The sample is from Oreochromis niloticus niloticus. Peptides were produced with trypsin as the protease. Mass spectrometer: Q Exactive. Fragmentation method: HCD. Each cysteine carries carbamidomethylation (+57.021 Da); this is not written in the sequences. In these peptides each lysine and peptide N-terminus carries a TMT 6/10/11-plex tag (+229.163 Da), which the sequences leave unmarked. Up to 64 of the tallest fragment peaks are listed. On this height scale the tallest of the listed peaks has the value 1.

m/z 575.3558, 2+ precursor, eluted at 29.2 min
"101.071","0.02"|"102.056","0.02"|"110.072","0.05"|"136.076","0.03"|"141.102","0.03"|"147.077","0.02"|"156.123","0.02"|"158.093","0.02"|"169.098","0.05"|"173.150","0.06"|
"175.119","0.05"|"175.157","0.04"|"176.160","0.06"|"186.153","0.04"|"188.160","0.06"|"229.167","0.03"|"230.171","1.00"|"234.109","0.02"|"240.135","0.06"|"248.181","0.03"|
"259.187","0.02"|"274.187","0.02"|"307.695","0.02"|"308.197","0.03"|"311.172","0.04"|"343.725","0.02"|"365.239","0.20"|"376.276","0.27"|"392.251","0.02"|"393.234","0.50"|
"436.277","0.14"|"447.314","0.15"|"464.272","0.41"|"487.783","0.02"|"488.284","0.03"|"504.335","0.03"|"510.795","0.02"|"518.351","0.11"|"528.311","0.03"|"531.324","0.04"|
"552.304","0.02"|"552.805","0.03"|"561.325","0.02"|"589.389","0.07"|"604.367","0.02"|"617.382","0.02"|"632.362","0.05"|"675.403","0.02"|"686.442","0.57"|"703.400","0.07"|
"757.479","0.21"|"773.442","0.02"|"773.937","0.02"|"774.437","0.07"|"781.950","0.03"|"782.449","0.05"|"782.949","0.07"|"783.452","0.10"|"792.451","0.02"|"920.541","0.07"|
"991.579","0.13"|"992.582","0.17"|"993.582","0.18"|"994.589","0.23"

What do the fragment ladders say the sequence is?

The precursor ion (m/z 575.3558, charge 2+) has a neutral mass of 1148.697 Da.

y ions in order from the C-terminus, measured from water plus a proton (19.018):
y1 376.276: +357.258 = K(+229.16)
y2 447.314: +71.038 = A
y3 518.351: +71.037 = A
y4 589.389: +71.038 = A
y5 686.442: +97.053 = P
y6 757.479: +71.037 = A
From: last y ion; to: whole peptide (MH+); difference: 392.23 = Y with the terminal +229.16

b-ion ladder, read starting at the N-terminus, from a single proton (1.007):
b1 393.234: +392.227 = Y with the terminal +229.16
b2 464.272: +71.038 = A
b3 561.325: +97.053 = P
b4 632.362: +71.037 = A
b5 703.400: +71.038 = A
b6 774.437: +71.037 = A
Remaining mass between the last b ion and MH+ - H2O: 357.26 = K(+229.16)

The peptide assignment is YAPAAAK, for which the calculated mass is 1148.696 Da.

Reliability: 99%
Peak annotations:
136.076  Imm-Y
141.102  int(AP-CO)
169.098  int(AP)
230.171  whole tag
240.135  int(APA)
311.172  int(APAA)
343.725  y5(2+)
365.239  a1
376.276  y1
393.234  b1
436.277  a2
447.314  y2
464.272  b2
518.351  y3
561.325  b3
589.389  y4
604.367  a4
632.362  b4
675.403  a5
686.442  y5
703.400  b5
757.479  y6
774.437  b6